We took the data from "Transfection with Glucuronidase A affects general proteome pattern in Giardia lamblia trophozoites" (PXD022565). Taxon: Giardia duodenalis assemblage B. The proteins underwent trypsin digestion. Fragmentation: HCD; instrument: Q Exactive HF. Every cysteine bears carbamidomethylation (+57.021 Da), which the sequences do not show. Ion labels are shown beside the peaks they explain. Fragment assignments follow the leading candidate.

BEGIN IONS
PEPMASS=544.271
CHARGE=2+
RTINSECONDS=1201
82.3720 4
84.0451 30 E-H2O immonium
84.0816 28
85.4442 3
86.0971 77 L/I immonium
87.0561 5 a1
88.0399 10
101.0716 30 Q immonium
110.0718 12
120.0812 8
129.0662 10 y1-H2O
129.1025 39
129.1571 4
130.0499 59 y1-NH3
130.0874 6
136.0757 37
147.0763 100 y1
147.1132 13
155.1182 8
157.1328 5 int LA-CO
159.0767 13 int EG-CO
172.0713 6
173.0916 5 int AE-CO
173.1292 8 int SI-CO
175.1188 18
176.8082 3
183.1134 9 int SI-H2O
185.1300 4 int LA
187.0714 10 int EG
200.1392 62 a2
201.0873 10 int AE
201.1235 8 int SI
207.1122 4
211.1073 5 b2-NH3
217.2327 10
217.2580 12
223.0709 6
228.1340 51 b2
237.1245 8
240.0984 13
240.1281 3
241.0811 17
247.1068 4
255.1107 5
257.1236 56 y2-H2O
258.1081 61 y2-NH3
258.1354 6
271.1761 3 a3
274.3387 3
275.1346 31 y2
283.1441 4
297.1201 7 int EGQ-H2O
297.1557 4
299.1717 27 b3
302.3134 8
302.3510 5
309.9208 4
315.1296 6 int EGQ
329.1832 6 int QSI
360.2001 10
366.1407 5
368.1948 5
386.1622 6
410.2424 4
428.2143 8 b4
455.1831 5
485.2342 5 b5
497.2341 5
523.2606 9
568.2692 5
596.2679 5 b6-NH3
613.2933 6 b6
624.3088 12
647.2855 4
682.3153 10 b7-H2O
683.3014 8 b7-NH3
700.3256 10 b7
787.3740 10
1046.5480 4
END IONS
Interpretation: NLAEGQSIQQ
Certainty: 0.99
Other possibilities: none
Mods: none
Molecular formula: C44H74N14O18
Calculated mass: 1086.5306 Da
Intensity explained: 65%
Backbone bonds with an ion: 8 of 9
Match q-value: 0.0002
Measured neutral mass: 1086.527 Da
Order not fixed by the main ion series: N1-L2